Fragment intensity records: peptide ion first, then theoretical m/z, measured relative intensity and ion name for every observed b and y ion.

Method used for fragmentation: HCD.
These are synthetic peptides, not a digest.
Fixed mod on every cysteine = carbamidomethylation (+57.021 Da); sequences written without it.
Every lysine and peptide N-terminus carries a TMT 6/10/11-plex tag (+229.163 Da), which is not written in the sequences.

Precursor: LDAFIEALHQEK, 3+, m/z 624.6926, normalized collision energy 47
- 343.254|0.130 (b1)
- 376.276|0.400 (y1)
- 385.722|0.080 (y4++)
- 458.281|0.680 (b2)
- 505.318|0.360 (y2)
- 529.318|0.700 (b3)
- 633.377|0.330 (y3)
- 676.387|1.000 (b4)
- 770.436|0.080 (y4)
- 789.471|0.320 (b5)
- 883.520|0.010 (y5)
- 918.513|0.320 (b6)
- 989.551|0.130 (b7)
- 1102.635|0.020 (b8)

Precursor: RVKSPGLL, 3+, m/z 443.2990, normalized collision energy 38
- 132.102|0.680 (y1)
- 193.639|0.130 (b1++)
- 245.186|0.170 (y2)
- 386.271|0.140 (b1)
- 399.260|0.140 (y4)
- 421.802|0.090 (b3++)
- 465.318|0.210 (b4++)
- 485.340|0.050 (b2)
- 486.292|0.030 (y5)
- 513.845|0.060 (b5++)
- 542.356|1.000 (b6++)
- 598.898|0.150 (b7++)

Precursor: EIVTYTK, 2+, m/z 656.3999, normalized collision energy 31
- 359.213|0.940 (b1)
- 376.276|0.450 (y1)
- 472.297|0.850 (b2)
- 477.323|0.420 (y2)
- 571.365|0.690 (b3)
- 640.387|0.490 (y3)
- 672.413|0.460 (b4)
- 741.434|1.000 (y4)
- 835.476|0.270 (b5)
- 840.503|0.910 (y5)
- 936.524|0.170 (b6)
- 953.587|0.620 (y6)

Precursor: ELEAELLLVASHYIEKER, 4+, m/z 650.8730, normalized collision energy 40
- 175.119|0.110 (y1)
- 304.162|0.010 (y2)
- 331.213|0.030 (y3++)
- 359.213|0.090 (b1)
- 401.894|0.030 (y7+++)
- 430.905|0.020 (y8+++)
- 452.277|0.020 (y5++)
- 454.584|0.020 (y9+++)
- 472.297|0.090 (b2)
- 487.607|0.010 (y10+++)
- 533.808|0.090 (y6++)
- 601.339|0.300 (b3)
- 602.338|0.250 (y7++)
- 645.854|0.170 (y8++)
- 661.419|0.050 (y3)
- 672.377|0.390 (b4)
- 681.372|0.320 (y9++)
- 730.907|0.290 (y10++)
- 787.449|0.190 (y11++)
- 790.462|0.040 (y4)
- 801.419|1.000 (b5)
- 843.991|0.060 (y12++)
- 900.533|0.010 (y13++)
- 903.546|0.100 (y5)
- 914.503|0.480 (b6)
- 1027.587|0.140 (b7)
- 1066.609|0.110 (y6)
- 1140.671|0.020 (b8)
- 1203.668|0.030 (y7)
- 1290.700|0.030 (y8)
- 1361.737|0.030 (y9)